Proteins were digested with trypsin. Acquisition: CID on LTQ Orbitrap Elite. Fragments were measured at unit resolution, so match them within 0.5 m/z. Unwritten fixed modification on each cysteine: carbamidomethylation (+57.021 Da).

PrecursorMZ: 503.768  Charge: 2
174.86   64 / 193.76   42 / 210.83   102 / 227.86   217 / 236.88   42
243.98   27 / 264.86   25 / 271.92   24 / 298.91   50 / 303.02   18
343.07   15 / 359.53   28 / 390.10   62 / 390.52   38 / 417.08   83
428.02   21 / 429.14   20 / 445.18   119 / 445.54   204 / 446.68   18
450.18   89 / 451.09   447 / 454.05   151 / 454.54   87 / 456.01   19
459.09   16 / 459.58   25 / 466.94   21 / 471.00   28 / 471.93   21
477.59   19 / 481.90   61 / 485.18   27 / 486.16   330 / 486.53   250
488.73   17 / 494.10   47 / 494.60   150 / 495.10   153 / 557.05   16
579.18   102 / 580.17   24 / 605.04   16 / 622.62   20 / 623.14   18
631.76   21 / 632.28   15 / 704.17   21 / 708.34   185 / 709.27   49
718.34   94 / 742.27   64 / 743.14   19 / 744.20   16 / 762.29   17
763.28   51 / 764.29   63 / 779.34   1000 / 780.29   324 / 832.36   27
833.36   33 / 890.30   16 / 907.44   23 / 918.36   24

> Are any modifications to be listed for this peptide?
The answer is no.

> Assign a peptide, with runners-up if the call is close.
VQAEEFKR
Assignment confidence: 0.99
Lower-ranked matches: none

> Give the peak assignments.
174.86 is y_1 | 450.18 is y_3 | 579.18 is y_4 | 708.34 is y_5 | 779.34 is y_6 | 390.10 is y_6(2+) | 907.44 is y_7 | 454.05 is y_7(2+) | 227.86 is b_2 | 298.91 is b_3 | 428.02 is b_4 | 704.17 is b_6 | 832.36 is b_7 | 445.18 is y_7-H2O(2+) | 210.83 is b_2-NH3 | 494.60 is prec-H2O(2+) | 580.17 is y_4 isotope | 709.27 is y_5 isotope | 780.29 is y_6 isotope

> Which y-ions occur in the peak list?
y1, y3, y4, y5, y6 and y7.

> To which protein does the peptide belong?
Isoleucine--tRNA ligase (ileS, A0AB35F5M7, Rhizobium laguerreae), residues 145 to 152 (shared; other genes: 1).